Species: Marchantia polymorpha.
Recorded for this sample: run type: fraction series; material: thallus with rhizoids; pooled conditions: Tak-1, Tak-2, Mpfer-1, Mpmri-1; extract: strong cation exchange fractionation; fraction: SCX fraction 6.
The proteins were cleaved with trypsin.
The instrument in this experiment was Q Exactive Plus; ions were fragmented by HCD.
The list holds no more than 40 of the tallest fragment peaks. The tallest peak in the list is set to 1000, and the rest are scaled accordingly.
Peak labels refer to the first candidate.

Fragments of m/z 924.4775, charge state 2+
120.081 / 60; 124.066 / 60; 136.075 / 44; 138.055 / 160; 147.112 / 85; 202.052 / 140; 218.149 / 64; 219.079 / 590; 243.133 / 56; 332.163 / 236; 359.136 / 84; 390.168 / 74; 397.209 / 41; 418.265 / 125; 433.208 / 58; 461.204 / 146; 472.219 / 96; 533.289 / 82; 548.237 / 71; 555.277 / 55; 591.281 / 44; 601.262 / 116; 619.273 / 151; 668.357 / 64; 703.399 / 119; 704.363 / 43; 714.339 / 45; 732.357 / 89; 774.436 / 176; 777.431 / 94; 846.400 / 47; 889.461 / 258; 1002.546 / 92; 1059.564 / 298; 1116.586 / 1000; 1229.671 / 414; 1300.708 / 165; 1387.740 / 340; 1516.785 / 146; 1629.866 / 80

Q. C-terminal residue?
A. K = lysine.

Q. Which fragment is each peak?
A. [(147.112, "y1+"), (218.149, "y2+"), (418.265, "y4+"), (533.289, "y5+"), (703.399, "y7+"), (774.436, "y8+"), (889.461, "y9+"), (1002.546, "y10+"), (1059.564, "y11+"), (1116.586, "y12+"), (1229.671, "y13+"), (1300.708, "y14+"), (1387.740, "y15+"), (1516.785, "y16+"), (1629.866, "y17+"), (219.079, "b2+"), (332.163, "b3+"), (461.204, "b4+"), (548.237, "b5+"), (619.273, "b6+"), (732.357, "b7+"), (846.400, "b9+"), (397.209, "b4-CH4SO+"), (555.277, "b6-CH4SO+"), (601.262, "b6-H2O+"), (668.357, "b7-CH4SO+"), (433.208, "a4+"), (591.281, "a6+"), (704.363, "a7+"), (243.133, "int IE"), (390.168, "int M(ox)IE")]

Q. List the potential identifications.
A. AM(ox)IESALGGIDAGLDSLAK
Estimated probability: 0.99

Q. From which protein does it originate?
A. Uncharacterized protein (AXG93_3037s1000, A0A176WL31), residues 167 to 185; the same sequence is also encoded elsewhere (other genes: 1).